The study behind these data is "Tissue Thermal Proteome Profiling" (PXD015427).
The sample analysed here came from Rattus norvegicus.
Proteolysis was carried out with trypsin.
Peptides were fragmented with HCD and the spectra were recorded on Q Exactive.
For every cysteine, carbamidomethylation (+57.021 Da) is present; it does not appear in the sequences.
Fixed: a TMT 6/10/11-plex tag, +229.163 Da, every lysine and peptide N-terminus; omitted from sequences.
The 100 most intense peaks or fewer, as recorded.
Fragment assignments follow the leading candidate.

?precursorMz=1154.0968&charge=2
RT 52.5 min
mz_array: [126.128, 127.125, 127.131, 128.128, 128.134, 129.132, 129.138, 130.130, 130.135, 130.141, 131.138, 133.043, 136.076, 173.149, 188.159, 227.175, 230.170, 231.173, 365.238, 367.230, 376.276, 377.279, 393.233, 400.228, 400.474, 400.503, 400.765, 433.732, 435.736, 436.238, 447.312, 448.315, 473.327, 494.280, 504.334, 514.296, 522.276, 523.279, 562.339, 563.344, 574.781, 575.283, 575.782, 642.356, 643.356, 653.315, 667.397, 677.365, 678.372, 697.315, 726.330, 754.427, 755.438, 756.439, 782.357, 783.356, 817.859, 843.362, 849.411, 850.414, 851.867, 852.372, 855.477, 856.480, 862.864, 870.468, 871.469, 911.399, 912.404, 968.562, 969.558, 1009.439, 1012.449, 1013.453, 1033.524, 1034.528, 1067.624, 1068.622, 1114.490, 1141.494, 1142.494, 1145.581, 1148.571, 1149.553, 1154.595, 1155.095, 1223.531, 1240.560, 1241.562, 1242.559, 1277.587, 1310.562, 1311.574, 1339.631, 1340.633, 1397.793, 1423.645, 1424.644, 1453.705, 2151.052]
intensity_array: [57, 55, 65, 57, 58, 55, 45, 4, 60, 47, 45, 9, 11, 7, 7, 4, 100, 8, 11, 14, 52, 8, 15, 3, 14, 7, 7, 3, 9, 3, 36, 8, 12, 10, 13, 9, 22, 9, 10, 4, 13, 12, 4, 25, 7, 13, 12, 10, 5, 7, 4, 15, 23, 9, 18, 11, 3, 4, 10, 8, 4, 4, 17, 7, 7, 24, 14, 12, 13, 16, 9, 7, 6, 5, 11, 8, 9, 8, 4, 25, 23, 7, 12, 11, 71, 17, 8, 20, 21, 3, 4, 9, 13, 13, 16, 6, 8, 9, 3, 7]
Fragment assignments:
  376.276 y1
  504.334 y2
  667.397 y3
  754.427 y4
  855.477 y5
  968.562 y6
  1067.624 y7
  393.233 b1
  522.276 b2
  653.315 b3
  782.357 b4
  911.399 b5
  1012.449 b6
  1141.494 b7
  1240.560 b8
  1339.631 b9
  365.238 a1
  494.280 a2
  1145.581 precursor-NH3++
  136.076 immonium Y
  230.170 tag ion
  126.128 reporter
  127.125 reporter
  127.131 reporter
  128.128 reporter
  128.134 reporter
  129.132 reporter
  129.138 reporter
  130.130 reporter
  130.135 reporter
  130.141 reporter
  131.138 reporter
  231.173 tag ion iso1
  377.279 y1 iso1
  523.279 b2 iso1
  783.356 b4 iso1
  856.480 y5 iso1
  912.404 b5 iso1
  969.558 y6 iso1
  1013.453 b6 iso1
  1068.622 y7 iso1
  1142.494 b7 iso1
  1241.562 b8 iso1
  1242.559 b8 iso2
  1340.633 b9 iso1
Rank 1: YEMEETEVVITSYQK
Chance of being right: 99%
Modified residues: only the fixed ones
Elemental formula: C97[13C]8H165N19[15N]2O34S
Error: +1.4 ppm
Bonds covered: 14 of 14
Protein: Non-muscle caldesmon (Cald1, Q62736)
Measured neutral mass: 2306.179 Da
Stretches of unproven order: none